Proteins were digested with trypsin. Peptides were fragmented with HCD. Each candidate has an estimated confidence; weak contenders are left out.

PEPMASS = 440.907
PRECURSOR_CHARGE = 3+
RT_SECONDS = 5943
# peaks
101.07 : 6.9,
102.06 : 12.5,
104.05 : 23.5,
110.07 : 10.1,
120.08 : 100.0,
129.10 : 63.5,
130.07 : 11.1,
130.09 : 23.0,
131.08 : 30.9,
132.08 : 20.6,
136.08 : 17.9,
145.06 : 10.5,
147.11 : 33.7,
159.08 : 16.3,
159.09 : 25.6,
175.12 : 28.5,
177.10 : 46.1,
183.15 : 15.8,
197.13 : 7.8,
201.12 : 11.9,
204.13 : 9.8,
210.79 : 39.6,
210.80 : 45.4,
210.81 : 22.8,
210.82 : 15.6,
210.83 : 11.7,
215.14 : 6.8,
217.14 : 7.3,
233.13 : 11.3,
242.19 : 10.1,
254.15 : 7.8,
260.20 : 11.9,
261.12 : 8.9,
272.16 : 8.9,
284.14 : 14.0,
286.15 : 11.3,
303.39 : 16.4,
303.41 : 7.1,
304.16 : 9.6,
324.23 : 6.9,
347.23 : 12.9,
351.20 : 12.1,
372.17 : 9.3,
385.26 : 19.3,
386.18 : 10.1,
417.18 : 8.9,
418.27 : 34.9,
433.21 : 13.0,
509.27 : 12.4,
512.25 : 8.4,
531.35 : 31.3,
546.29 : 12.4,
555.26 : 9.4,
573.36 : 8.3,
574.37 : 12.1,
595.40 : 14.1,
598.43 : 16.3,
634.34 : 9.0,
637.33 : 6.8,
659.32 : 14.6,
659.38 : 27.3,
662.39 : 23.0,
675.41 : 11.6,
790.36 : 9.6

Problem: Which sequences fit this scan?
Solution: NKPDGFMLASLK [0.99]

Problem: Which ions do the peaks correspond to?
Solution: y1 at 147.11; y2 at 260.20; y3 at 347.23; y4 at 418.27; y5 at 531.35; y6 at 662.39; b5 at 512.25; b6 at 659.32; b7 at 790.36; y1-H2O at 129.10; y1-NH3 at 130.09; y2-H2O at 242.19; y4-NH3(2+) at 201.12; LAS-H2O internal at 254.15; LAS internal at 272.16; PDGF internal at 417.18; immonium M at 104.05; immonium F at 120.08

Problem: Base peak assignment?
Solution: m/z 120.08 is due to immonium F, that is, the immonium ion of phenylalanine.

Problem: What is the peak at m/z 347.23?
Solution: That peak, m/z 347.23, is y3: the last 3 residues (SLK), charge 1+.

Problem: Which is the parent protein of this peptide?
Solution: Mucin 26B (Muc26B, Q9VMG7), residues 417 to 428.

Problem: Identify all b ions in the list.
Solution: b5, b6 and b7.